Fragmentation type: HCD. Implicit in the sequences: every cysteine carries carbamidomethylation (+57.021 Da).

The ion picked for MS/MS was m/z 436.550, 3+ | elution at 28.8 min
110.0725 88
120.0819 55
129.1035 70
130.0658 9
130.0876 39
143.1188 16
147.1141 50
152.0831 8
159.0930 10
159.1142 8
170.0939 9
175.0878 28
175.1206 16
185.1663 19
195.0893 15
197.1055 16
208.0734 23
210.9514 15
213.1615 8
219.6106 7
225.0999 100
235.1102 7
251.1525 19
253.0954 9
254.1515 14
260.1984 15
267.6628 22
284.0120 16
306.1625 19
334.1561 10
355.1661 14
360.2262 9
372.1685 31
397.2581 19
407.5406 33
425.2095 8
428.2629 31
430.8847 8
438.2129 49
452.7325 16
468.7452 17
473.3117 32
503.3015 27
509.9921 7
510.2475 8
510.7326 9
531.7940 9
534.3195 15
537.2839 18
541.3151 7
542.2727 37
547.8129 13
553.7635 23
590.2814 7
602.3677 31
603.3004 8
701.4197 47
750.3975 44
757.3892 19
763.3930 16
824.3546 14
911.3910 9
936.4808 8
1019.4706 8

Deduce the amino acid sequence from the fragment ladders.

Precursor at m/z 436.550 and 3+, hence neutral mass 1306.628 Da.

Series: y; read from: C-terminus; start: water plus a proton (19.018):
y1 147.1141: +128.0963 = K
y2 260.1984: +113.0843 = L/I
y3 397.2581: +137.0597 = H
y4 534.3195: +137.0614 = H
y6 750.3975: +216.0780 = maybe D + T, or E + S; order not shown
y7 936.4808: +186.0833 = W
The whole peptide (MH+) lies 371.15 above the last y ion, matching an unread stretch

b series, reading in from the N-terminus, initial value a proton (1.007):
b2 225.0999: +224.0926 = maybe H + S; order not shown
b3 372.1685: +147.0686 = F
b(n) 911.3910: +539.2225 = an unread stretch
From the last b ion up to MH+ less water: 378.23 = an unread stretch

Putting the steps together: {224.0926}FW{216.0780}HHLK. This is not a full sequence. Mass does not tell L from I, so L stands for either.

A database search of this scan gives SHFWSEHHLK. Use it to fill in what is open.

The gap of 224.0926 is SH, calculated 224.091.
The gap of 216.0780 is SE, calculated 216.075.
Peptide mass: 1306.621 Da (calculated).

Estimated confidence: 99%
Fragment ions: 110.0725: immonium H, 120.0819: immonium F, 129.1035: y1-H2O, 130.0876: y1-NH3, 147.1141: y1, 159.0930: immonium W, 197.1055: a2, 225.0999: b2, 251.1525: int(HL), 260.1984: y2, 267.6628: y4++, 306.1625: int(FW-CO), 334.1561: int(FW), 372.1685: b3, 397.2581: y3, 407.5406: y9+++, 468.7452: y7++, 534.3195: y4, 542.2727: y8++, 750.3975: y6, 911.3910: b7, 936.4808: y7